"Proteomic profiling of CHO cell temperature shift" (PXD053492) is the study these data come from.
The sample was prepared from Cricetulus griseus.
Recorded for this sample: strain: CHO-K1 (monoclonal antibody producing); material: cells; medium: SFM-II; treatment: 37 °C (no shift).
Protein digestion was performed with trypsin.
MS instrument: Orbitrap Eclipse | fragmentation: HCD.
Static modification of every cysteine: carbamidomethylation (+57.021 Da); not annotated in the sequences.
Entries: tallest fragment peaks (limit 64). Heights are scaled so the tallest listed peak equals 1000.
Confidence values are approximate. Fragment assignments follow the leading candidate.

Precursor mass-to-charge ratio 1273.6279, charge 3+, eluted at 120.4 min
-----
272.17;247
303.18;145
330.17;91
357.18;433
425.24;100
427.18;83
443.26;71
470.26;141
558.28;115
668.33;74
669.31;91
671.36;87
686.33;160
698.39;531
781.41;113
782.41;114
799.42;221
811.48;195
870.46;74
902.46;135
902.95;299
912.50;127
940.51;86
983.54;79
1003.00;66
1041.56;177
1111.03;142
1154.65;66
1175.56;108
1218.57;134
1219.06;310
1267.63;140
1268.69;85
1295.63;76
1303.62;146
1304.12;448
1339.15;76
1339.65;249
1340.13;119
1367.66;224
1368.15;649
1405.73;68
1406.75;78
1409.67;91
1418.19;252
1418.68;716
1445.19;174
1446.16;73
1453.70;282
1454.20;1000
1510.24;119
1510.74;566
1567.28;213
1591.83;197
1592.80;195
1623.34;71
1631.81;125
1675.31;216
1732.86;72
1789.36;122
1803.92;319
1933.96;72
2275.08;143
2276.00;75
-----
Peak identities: 303.18 y3+, 698.39 y7+, 811.48 y8+, 940.51 y9+, 1041.56 y10+, 1154.65 y11+, 1406.75 y13+, 1592.80 y15+, 902.95 y17++, 1933.96 y18+, 1003.00 y19++, 1111.03 y21++, 1175.56 y22++, 1219.06 y23++, 1304.12 y25++, 1339.65 y26++, 1368.15 y27++, 1418.68 y28++, 1454.20 y29++, 1510.74 y30++, 1567.28 y31++, 1631.81 y32++, 1675.31 y33++, 1789.36 y35++, 357.18 b3+, 470.26 b4+, 686.33 b6+, 799.42 b7+, 912.50 b8+, 983.54 b9+, 1409.67 y28-H2O++, 1445.19 y29-H2O++, 668.33 b6-H2O+, 669.31 b6-NH3+, 781.41 b7-H2O+, 782.41 b7-NH3+, 1267.63 prec-H2O+++, 330.17 ISE internal, 427.18 EAEP internal
Plausible peptides:
1) LQDISELLATGAGLSESEAEPDGEHN(deam)ITELPQAVAGR, probability 0.60